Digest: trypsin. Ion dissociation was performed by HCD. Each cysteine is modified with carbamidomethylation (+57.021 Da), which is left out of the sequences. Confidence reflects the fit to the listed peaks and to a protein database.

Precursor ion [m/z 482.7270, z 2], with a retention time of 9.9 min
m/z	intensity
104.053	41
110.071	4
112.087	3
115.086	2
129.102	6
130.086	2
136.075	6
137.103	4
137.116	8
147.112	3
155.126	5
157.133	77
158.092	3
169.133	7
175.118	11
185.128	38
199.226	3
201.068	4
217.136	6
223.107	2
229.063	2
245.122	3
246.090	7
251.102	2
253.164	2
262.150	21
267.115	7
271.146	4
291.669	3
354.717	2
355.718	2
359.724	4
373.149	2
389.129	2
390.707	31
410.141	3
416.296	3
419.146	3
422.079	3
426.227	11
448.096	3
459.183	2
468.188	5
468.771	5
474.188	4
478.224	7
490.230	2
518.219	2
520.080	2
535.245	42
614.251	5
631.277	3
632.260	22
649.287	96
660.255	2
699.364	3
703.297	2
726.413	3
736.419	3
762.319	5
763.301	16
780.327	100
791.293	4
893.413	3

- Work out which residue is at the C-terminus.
  R, that is, arginine.

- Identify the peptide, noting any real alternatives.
  ALMNGSESR (almost certain)

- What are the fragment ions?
  104.053  immonium M
112.087  immonium R-NH3
157.133  a2
158.092  y1-NH3
175.118  y1
185.128  b2
245.122  y2-NH3
246.090  int MN
262.150  y2
478.224  y4
518.219  y5-NH3
535.245  y5
631.277  y6-H2O
632.260  y6-NH3
649.287  y6
762.319  y7-H2O
763.301  y7-NH3
780.327  y7
893.413  y8

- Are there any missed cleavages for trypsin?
  Missed cleavages: none.

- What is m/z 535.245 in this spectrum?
  The identity of the m/z 535.245 peak is y5: the last 5 residues (GSESR), charge 1+.

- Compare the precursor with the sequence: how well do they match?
  The m/z calculates to 482.7295, so the error is -5.1 ppm.

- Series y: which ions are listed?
  y1, y2, y4, y5, y6, y7 and y8.